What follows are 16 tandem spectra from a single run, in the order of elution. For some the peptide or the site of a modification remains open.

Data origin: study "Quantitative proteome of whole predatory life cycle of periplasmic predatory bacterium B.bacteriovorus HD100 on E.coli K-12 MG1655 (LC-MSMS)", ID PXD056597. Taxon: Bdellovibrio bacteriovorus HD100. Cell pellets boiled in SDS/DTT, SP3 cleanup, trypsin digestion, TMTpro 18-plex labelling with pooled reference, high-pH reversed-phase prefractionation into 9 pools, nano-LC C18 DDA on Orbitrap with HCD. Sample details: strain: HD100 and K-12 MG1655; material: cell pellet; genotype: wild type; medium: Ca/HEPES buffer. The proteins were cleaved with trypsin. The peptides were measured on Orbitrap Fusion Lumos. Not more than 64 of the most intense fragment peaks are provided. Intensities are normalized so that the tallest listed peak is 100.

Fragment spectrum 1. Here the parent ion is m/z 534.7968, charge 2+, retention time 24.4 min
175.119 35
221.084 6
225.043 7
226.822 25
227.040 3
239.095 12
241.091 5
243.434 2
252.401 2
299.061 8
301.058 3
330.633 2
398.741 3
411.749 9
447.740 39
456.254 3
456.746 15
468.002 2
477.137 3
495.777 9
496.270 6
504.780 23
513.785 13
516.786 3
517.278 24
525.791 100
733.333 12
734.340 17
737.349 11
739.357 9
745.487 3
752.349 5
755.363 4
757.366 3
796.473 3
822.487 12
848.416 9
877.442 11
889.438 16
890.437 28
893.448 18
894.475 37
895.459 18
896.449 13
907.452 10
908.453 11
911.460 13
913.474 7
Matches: not identified
Observed mass: 1067.579 Da

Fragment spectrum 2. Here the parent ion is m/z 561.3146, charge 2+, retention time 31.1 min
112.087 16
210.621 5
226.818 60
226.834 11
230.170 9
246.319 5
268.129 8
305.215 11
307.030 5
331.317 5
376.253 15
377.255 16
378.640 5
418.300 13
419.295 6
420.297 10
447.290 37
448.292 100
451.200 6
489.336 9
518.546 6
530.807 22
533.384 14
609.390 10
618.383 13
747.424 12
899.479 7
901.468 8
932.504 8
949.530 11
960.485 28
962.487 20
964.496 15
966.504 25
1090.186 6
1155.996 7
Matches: none found
Observed mass: 1120.615 Da

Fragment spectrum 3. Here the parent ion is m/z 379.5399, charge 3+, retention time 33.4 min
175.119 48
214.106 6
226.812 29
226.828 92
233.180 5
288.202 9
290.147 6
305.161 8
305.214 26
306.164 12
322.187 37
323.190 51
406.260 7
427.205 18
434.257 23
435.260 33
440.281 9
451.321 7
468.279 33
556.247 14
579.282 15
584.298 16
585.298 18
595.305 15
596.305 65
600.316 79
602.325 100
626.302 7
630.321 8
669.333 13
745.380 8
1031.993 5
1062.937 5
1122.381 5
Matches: unassigned
Observed mass: 1135.598 Da

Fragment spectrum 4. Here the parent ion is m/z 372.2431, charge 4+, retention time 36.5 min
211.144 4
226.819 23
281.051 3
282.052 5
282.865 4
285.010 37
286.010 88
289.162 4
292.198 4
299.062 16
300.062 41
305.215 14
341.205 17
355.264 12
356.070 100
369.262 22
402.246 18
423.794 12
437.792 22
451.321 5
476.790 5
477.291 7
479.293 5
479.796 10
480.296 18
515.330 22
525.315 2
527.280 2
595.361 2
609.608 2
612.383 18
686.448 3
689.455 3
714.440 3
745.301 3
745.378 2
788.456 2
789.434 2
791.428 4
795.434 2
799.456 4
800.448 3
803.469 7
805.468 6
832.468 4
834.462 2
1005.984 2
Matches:
1. (+304.21)-K(+304.21)HPLLNR	good, 85%
Elemental formula: C55[13C]14H118N16[15N]4O15 | Backbone bonds with an ion: 5 of 6 | Organism: Bdellovibrio bacteriovorus | Observed mass: 1484.943 Da
Assignments: 369.262 -> b1++ | 515.330 -> y4 | 437.792 -> b2++ | 612.383 -> y5 | 402.246 -> y3 | 305.215 -> cleaved tag | 289.162 -> y2 | 292.198 -> b2+++ | 595.361 -> y5-NH3

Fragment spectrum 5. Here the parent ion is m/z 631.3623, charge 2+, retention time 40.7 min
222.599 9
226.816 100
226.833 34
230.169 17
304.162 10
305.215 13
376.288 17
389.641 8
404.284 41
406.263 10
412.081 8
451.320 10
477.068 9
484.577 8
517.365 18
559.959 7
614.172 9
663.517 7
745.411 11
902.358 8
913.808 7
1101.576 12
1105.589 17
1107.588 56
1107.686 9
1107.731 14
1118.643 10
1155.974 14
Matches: unassigned
Observed mass: 1260.710 Da

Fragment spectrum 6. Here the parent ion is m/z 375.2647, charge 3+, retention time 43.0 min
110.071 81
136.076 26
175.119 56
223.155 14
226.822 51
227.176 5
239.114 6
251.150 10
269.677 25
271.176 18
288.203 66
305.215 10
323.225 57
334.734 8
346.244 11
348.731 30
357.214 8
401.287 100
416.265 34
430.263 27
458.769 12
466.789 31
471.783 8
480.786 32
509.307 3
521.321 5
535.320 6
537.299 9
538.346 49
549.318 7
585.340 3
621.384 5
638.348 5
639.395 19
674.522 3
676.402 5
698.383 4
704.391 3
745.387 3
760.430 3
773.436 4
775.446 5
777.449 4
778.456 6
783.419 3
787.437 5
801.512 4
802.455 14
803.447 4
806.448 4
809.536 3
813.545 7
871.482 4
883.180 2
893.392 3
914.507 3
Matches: unidentified
Observed mass: 1122.772 Da

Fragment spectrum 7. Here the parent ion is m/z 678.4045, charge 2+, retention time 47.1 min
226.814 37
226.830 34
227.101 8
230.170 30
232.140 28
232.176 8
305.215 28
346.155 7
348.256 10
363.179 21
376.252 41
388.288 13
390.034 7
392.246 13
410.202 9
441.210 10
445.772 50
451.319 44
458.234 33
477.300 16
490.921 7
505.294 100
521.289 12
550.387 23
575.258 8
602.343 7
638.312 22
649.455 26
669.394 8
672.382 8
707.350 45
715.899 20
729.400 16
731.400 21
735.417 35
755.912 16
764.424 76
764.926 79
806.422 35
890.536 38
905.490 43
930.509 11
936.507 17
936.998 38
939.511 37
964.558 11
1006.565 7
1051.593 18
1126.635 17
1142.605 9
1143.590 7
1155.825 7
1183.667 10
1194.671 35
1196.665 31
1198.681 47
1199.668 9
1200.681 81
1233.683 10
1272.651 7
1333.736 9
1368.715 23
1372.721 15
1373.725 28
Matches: unidentified
Observed mass: 1354.794 Da

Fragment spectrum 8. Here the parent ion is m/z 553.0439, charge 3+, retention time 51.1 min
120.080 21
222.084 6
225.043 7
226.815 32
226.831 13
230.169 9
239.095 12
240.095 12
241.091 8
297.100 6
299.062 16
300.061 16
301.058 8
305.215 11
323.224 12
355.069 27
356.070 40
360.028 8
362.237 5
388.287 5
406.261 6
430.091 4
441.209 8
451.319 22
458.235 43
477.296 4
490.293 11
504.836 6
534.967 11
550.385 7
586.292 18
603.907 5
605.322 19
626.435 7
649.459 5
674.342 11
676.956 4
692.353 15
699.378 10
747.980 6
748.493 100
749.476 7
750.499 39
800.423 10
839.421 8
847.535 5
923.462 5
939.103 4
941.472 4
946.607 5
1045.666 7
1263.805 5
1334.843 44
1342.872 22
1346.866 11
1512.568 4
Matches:
1. (+304.21)-TAVK(+304.21)VVK(+304.21)	fair, 75%
Observed mass: 1656.110 Da
Assignments: 451.319 -> y1 | 305.215 -> cleaved tag | 550.385 -> y2 | 626.435 -> y6++ | 504.836 -> b4++ | 406.261 -> b1 | 603.907 -> b6++ | 649.459 -> y3 | 477.296 -> b2

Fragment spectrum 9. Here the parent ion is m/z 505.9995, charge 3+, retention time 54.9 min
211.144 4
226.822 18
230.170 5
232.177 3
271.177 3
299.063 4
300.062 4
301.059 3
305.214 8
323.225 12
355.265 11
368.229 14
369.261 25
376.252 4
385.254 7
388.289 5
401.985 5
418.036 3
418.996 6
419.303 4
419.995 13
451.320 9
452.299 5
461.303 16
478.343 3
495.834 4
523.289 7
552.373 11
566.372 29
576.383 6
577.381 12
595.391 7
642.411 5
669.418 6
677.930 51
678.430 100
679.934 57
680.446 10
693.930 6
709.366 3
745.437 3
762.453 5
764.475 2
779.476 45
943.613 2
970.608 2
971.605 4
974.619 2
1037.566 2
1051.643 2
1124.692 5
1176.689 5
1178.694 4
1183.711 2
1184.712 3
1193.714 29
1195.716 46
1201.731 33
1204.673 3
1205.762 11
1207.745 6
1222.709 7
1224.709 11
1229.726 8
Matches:
1. (+304.21)-K(+304.21)PSPLPLR	speculative, 25%
Observed mass: 1514.977 Da
Assignments: 779.476 -> y7 | 566.372 -> b5++ | 369.261 -> b1++ | 461.303 -> b3++ | 368.229 -> y3-NH3 | 305.214 -> cleaved tag | 385.254 -> y3 | 595.391 -> y5 | 762.453 -> y7-NH3 | 452.299 -> b3-H2O++ | 271.177 -> y2-NH3

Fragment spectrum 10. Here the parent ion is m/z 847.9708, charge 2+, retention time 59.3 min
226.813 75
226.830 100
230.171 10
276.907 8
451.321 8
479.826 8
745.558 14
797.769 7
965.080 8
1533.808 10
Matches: unknown
Observed mass: 1693.927 Da

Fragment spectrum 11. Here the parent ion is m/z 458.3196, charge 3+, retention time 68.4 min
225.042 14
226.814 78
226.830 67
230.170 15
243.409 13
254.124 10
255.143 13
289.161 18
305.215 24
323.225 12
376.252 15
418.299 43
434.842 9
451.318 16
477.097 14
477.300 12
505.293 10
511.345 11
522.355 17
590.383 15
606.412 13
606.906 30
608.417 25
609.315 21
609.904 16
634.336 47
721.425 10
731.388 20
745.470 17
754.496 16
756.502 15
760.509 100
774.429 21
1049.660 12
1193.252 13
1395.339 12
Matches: no reliable match
Observed mass: 1371.937 Da

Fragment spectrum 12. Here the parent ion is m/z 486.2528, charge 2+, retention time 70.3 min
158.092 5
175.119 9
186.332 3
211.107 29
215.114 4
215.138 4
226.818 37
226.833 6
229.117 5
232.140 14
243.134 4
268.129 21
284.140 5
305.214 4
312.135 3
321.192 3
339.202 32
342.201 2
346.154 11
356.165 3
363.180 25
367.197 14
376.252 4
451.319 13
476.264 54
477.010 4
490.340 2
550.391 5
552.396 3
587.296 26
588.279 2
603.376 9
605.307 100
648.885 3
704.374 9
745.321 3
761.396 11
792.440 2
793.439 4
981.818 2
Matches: none found
Observed mass: 970.491 Da

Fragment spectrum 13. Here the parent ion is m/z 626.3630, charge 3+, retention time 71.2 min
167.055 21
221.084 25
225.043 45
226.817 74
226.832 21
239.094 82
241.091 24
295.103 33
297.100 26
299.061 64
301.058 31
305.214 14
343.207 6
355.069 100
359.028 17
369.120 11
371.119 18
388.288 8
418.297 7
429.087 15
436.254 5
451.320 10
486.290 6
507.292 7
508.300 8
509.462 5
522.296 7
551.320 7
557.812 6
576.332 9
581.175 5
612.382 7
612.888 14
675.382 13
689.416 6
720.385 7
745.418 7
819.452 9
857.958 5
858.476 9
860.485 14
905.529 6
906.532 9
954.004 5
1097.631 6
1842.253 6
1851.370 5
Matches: unassigned
Observed mass: 1876.067 Da

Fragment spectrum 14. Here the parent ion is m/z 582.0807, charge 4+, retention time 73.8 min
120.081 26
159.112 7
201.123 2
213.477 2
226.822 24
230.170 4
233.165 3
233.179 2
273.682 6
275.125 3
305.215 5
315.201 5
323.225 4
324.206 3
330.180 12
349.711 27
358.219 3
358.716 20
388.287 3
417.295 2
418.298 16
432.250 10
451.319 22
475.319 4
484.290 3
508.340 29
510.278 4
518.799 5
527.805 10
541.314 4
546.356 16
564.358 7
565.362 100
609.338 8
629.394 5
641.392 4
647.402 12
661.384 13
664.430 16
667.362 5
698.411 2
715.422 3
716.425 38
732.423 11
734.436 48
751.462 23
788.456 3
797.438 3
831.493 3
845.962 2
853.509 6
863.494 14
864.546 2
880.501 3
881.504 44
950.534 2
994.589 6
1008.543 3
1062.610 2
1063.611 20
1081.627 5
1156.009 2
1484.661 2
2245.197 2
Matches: no reliable match
Observed mass: 2324.294 Da
A peptide near this m/z would explain some peaks: (+304.21)-IQTSFISVGGK(+304.21) [z=3] - 451.319 -> y1 | 508.340 -> y2 | 546.356 -> b2 | 565.362 -> y3 | 647.402 -> b3 | 664.430 -> y4 | 734.436 -> b4 | 751.462 -> y5 | 864.546 -> y6 | 881.504 -> b5 | 994.589 -> b6 | 1081.627 -> b7

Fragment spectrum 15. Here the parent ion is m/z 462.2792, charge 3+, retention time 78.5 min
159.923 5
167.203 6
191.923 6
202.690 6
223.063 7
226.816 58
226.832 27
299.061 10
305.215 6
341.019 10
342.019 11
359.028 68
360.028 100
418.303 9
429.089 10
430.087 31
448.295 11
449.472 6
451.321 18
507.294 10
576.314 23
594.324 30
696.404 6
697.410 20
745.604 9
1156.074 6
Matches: unknown
Observed mass: 1383.816 Da

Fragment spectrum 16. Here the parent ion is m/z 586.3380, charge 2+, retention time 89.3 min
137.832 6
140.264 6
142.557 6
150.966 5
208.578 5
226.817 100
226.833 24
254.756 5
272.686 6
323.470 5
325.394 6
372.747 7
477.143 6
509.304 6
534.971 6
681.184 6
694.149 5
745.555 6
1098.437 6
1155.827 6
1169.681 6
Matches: not identified
Observed mass: 1170.661 Da